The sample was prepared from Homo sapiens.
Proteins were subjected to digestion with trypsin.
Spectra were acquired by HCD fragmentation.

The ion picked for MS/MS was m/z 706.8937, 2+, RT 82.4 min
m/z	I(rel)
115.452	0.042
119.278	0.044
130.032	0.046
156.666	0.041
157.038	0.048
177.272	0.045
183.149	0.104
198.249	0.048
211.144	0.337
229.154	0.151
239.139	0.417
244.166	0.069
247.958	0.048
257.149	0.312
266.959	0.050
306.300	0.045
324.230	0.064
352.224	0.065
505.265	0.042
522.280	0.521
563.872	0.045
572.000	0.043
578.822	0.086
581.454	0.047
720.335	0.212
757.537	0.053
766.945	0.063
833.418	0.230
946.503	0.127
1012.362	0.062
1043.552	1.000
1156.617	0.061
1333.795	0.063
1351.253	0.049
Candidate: [Acetyl]-TIIPLISQC[Carbamidomethyl]TPK, almost certain, 99%
Monoisotopic mass: 1411.7745 Da
Mass error: -1.2 ppm
Matched intensity: 79%
Backbone bonds with an ion: 6 of 11
Measured neutral mass: 1411.773 Da
Annotated peaks: 183.149 [internal IP-CO], 211.144 [internal IP], 229.154 [a(2)], 239.139 [b(2)-H2O], 244.166 [y(2)], 257.149 [b(2)], 324.230 [internal IIP], 352.224 [b(3)-H2O], 522.280 [y(9)++], 578.822 [y(10)++], 720.335 [y(6)], 833.418 [y(7)], 946.503 [y(8)], 1043.552 [y(9)]